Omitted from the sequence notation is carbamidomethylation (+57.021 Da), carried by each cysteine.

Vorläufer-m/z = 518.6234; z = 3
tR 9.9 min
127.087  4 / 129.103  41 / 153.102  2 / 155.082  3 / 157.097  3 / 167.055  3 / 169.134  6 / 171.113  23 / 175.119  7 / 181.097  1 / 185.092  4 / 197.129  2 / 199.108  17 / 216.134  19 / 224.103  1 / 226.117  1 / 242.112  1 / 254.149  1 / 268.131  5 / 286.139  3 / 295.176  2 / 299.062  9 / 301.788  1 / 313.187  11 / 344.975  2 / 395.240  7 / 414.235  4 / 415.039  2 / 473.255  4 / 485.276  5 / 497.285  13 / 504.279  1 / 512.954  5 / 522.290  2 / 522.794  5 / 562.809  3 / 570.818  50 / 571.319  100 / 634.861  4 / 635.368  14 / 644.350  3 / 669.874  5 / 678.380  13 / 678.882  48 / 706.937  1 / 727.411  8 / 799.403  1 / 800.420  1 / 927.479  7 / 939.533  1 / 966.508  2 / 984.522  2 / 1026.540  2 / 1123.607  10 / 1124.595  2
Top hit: TPSKPVGAYRPPGAR
Estimated confidence: highly likely
Modified residues: none
Precursor mass error: +0.6 ppm
Explained intensity: 37%
Backbone bonds with an ion: 6 of 14
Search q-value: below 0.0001
From protein: Eukaryotic translation initiation factor 2A (SMACR_06419, A0A8S8ZIL4)
Neutral mass: 1552.848 Da
Residues the ladder does not order: T1-P2, V6-R10, P11-A14
Annotation:
175.119 → y1
497.285 → y5
522.290 → y10(2+)
570.818 → y11(2+)
634.861 → y12(2+)
678.380 → y13(2+)
199.108 → b2
286.139 → b3
414.235 → b4
927.479 → y9-NH3
1026.540 → y10-NH3
1123.607 → y11-NH3
669.874 → y13-NH3(2+)
181.097 → b2-H2O
268.131 → b3-H2O
171.113 → a2
226.117 → internal PGA
254.149 → internal PVG
295.176 → internal PSK-H2O
313.187 → internal PSK
644.350 → internal PVGAYR

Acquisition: Taxonomy: Sordaria macrospora. Sample conditions: strain: R19027 (wild type); genotype: wild type; genome: PRJNA391581; material: mycelium; time: 7 days; medium: BMM liquid medium; method: trypsin digestion, pH 8. Proteins were digested with trypsin.